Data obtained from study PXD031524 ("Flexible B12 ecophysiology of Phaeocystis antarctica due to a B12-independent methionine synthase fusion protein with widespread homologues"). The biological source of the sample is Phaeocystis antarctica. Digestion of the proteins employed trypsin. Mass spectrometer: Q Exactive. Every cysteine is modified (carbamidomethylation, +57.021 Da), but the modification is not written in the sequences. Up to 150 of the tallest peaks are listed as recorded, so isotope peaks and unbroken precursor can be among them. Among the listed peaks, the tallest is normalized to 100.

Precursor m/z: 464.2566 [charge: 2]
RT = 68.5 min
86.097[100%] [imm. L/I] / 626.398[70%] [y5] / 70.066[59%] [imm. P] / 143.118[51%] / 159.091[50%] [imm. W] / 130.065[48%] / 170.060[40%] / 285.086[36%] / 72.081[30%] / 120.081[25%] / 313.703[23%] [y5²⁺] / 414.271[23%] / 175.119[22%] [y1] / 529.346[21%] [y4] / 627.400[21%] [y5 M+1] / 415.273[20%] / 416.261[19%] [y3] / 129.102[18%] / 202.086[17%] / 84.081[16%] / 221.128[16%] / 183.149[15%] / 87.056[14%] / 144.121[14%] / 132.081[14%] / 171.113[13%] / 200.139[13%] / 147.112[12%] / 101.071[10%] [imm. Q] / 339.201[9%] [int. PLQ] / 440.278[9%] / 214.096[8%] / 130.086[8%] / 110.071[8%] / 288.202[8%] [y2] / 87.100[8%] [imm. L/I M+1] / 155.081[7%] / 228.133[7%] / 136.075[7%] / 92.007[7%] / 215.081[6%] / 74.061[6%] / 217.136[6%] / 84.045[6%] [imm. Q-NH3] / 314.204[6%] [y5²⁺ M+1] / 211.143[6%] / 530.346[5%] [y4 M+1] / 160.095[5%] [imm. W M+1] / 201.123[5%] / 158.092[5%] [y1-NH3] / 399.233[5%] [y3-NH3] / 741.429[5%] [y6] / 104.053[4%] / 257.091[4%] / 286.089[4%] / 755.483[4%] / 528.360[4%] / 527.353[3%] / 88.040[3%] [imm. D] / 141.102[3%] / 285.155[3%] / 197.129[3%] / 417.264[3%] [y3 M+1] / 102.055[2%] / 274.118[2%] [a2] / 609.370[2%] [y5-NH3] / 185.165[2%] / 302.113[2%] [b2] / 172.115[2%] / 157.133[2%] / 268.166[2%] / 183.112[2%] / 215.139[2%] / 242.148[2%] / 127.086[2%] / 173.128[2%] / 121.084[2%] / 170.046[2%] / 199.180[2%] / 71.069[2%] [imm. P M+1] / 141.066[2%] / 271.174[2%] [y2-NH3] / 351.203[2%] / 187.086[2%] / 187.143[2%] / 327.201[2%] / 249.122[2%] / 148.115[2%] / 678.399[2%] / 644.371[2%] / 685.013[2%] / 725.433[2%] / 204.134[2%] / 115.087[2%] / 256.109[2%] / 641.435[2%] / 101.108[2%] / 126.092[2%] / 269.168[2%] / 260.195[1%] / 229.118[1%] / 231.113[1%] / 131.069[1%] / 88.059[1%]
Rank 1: WDPLQIR
Reliability: 99%
Close rivals: n/a
Precursor error: +1.3 ppm; Intensity explained: 43%; Cleavages seen: 6 of 6; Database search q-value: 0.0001; Source protein: Uncharacterized protein (PANT1444_LOCUS4317, A0A7S0E5Z5); Residues: 103-109; Protein's organism: Phaeocystis antarctica; Residues whose order the peaks leave open: none